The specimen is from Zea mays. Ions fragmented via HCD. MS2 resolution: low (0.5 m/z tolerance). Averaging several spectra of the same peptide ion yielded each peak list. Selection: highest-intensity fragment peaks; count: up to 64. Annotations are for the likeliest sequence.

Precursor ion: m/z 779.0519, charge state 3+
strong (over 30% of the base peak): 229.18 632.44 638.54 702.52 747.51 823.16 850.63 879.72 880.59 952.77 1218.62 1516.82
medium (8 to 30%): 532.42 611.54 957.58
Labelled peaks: y5 at 632.44; y6 at 747.51; y10 at 1218.62; y11(2+) at 638.54; y12(2+) at 702.52; y13 at 1516.82; y14(2+) at 823.16; y15(2+) at 879.72; b2 at 229.18; b17(2+) at 952.77
Match: DLSVYLQLQGDLNEDAEREK
Est. probability: 0.90
Formula: C99H159N27O38
Monoisotopic mass: 2334.1339 Da
Share of listed intensity explained: 75%
Order taken from the database: D1-L2, S3-Y5, D11-E14, A16-E17, R18-K20